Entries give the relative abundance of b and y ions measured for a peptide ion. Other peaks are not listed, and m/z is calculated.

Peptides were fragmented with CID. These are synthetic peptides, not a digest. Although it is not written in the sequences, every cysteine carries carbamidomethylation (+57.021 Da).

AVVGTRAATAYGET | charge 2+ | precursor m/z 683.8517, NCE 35
624.323 [1.000] (b13++), 898.510 [0.690] (b10), 1061.574 [0.590] (b11), 726.426 [0.380] (b8), 469.193 [0.270] (y4), 641.278 [0.260] (y6)
827.473 [0.260] (b9), 584.352 [0.210] (b6), 540.230 [0.160] (y5), 531.291 [0.150] (b11++), 598.799 [0.130] (y12++), 783.352 [0.100] (y8)
655.389 [0.090] (b7), 1118.595 [0.090] (b12), 470.230 [0.060] (y9++), 559.801 [0.060] (b12++), 648.333 [0.060] (y13++), 1097.522 [0.060] (y11)
306.130 [0.050] (y3), 549.265 [0.050] (y11++), 249.108 [0.030] (y2), 270.181 [0.030] (b3), 449.759 [0.030] (b10++), 712.315 [0.030] (y7)
1196.591 [0.030] (y12), 428.250 [0.020] (b5), 939.453 [0.020] (y9), 1040.501 [0.020] (y10), 520.754 [0.010] (y10++), 1247.638 [0.010] (b13)

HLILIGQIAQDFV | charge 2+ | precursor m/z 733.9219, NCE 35
675.382 [1.000] (b12++), 590.402 [0.460] (b5), 601.848 [0.440] (b11++), 888.567 [0.340] (b8), 877.441 [0.280] (y8), 959.604 [0.200] (b9)
775.482 [0.180] (b7), 1087.662 [0.170] (b10), 1202.689 [0.170] (b11), 579.277 [0.160] (y5), 477.318 [0.140] (b4), 692.361 [0.130] (y6)
990.525 [0.110] (y9), 508.240 [0.090] (y4), 1103.609 [0.090] (y10), 364.234 [0.070] (b3), 544.335 [0.060] (b10++), 265.155 [0.050] (y2)
444.787 [0.050] (b8++), 380.182 [0.040] (y3), 480.305 [0.040] (b9++), 647.424 [0.040] (b6), 251.150 [0.020] (b2), 820.420 [0.010] (y7)

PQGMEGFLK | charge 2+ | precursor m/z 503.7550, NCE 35
781.391 [1.000] (y7), 226.119 [0.240] (b2), 909.450 [0.140] (y8), 464.287 [0.130] (y4), 593.329 [0.070] (y5), 860.397 [0.070] (b8)
455.229 [0.050] (y8++), 543.223 [0.050] (b5), 747.313 [0.050] (b7), 724.370 [0.040] (y6), 260.197 [0.030] (y2), 283.140 [0.030] (b3)
414.181 [0.030] (b4), 407.265 [0.020] (y3), 600.245 [0.020] (b6), 147.113 [0.010] (y1)

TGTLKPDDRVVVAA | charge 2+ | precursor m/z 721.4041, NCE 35
941.505 [1.000] (y9), 641.362 [0.530] (b12++), 676.880 [0.520] (b13++), 591.828 [0.260] (b11++), 729.425 [0.220] (y7), 614.398 [0.140] (y6)
535.304 [0.090] (y10++), 713.383 [0.090] (b7), 1069.600 [0.090] (y10), 260.124 [0.060] (b3), 373.208 [0.060] (b4), 642.370 [0.060] (y12++)
828.410 [0.060] (b8), 501.303 [0.050] (b5), 1182.648 [0.040] (b11), 492.759 [0.030] (b9++), 542.293 [0.030] (b10++), 844.452 [0.020] (y8)
670.880 [0.010] (y13++), 984.511 [0.010] (b9), 1083.579 [0.010] (b10), 1281.716 [0.010] (b12)

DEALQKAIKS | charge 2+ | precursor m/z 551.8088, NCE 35
869.473 [1.000] (b8), 429.774 [0.450] (y8++), 494.295 [0.380] (y9++), 316.114 [0.350] (b3), 245.077 [0.260] (b2), 674.420 [0.210] (y6)
756.389 [0.180] (b7), 234.145 [0.160] (y2), 787.504 [0.140] (y7), 858.541 [0.120] (y8), 429.198 [0.100] (b4), 418.266 [0.070] (y4)
499.287 [0.060] (b9++), 546.361 [0.050] (y5), 347.229 [0.040] (y3), 557.257 [0.040] (b5), 685.352 [0.040] (b6), 394.255 [0.030] (y7++)
378.698 [0.010] (b7++), 997.568 [0.010] (b9)

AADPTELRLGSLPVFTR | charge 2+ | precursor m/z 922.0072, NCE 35
793.457 [1.000] (y14++), 629.885 [0.060] (y11++), 784.428 [0.040] (b15++), 876.494 [0.020] (y8), 989.578 [0.020] (y9), 619.356 [0.010] (y5)

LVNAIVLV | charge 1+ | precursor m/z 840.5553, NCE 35
723.476 [1.000] (b7), 511.324 [0.198] (b5), 610.392 [0.185] (b6), 398.240 [0.049] (b4), 628.403 [0.049] (y6), 327.203 [0.025] (b3)
727.471 [0.012] (y7)

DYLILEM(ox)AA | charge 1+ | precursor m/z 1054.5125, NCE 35
965.465 [1.000] (b8), 894.428 [0.370] (b7), 747.392 [0.170] (b6), 550.254 [0.090] (y5), 663.338 [0.050] (y6), 505.266 [0.040] (b4)
618.350 [0.040] (b5), 776.422 [0.040] (y7), 437.170 [0.020] (y4), 392.182 [0.010] (b3)

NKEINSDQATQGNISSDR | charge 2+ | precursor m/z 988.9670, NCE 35
1176.560 [1.000] (y11), 748.358 [0.760] (y7), 1492.662 [0.740] (y14), 801.374 [0.660] (b7), 977.465 [0.580] (y9), 1048.502 [0.550] (y10)
1378.619 [0.450] (y13), 464.210 [0.420] (y4), 876.417 [0.350] (y8), 1605.746 [0.330] (y15), 1291.587 [0.300] (y12), 1734.789 [0.260] (y16)
1513.724 [0.240] (b14), 1229.576 [0.230] (b11), 931.946 [0.210] (y17++), 485.272 [0.170] (b4), 929.432 [0.170] (b8), 1802.815 [0.170] (b17)
1101.517 [0.160] (b10), 372.188 [0.150] (b3), 577.294 [0.150] (y5), 377.178 [0.100] (y3), 691.337 [0.100] (y6), 599.315 [0.070] (b5)
1286.597 [0.070] (b12), 1400.640 [0.070] (b13), 1000.469 [0.060] (b9), 1600.756 [0.060] (b15), 686.347 [0.050] (b6), 800.882 [0.030] (b15++)
803.377 [0.030] (y15++), 867.898 [0.020] (y16++), 901.911 [0.020] (b17++), 1687.788 [0.010] (b16)

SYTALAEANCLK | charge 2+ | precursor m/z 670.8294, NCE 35
805.387 [1.000] (y7), 734.350 [0.730] (y6), 534.270 [0.510] (y4), 605.308 [0.430] (y5), 918.471 [0.330] (y8), 536.271 [0.310] (b5)
607.309 [0.270] (b6), 807.388 [0.270] (b8), 545.782 [0.180] (y10++), 736.351 [0.180] (b7), 989.508 [0.180] (y9), 1194.546 [0.170] (b11)
1090.556 [0.150] (y10), 420.228 [0.140] (y3), 423.187 [0.080] (b4), 921.431 [0.080] (b9), 352.150 [0.060] (b3), 1081.462 [0.060] (b10)
251.103 [0.040] (b2), 627.313 [0.040] (y11++), 260.197 [0.030] (y2), 459.739 [0.010] (y8++), 495.258 [0.010] (y9++)

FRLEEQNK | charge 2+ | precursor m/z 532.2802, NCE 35
675.346 [1.000] (b5), 803.405 [0.990] (b6), 917.448 [0.670] (b7), 546.303 [0.660] (b4), 518.257 [0.360] (y4), 760.384 [0.310] (y6)
304.177 [0.220] (b2), 261.156 [0.180] (y2), 389.214 [0.180] (y3), 647.299 [0.120] (y5), 417.261 [0.100] (b3), 458.746 [0.070] (y7++)
402.206 [0.050] (b6++), 338.177 [0.030] (b5++)

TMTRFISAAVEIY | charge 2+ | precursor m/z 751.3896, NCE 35
660.853 [1.000] (b12++), 604.311 [0.980] (b11++), 375.702 [0.530] (b6++), 1207.614 [0.360] (b11), 1078.571 [0.350] (b10), 979.503 [0.250] (b9)
908.466 [0.160] (b8), 523.276 [0.090] (y4), 539.789 [0.090] (b10++), 637.313 [0.090] (b5), 295.165 [0.080] (y2), 424.208 [0.080] (y3)
490.244 [0.080] (b4), 594.313 [0.070] (y5), 837.429 [0.070] (b7), 665.350 [0.040] (y6), 635.346 [0.030] (y11++), 865.467 [0.030] (y8)
454.737 [0.020] (b8++), 700.866 [0.020] (y12++), 584.822 [0.010] (y10++), 1320.698 [0.010] (b12)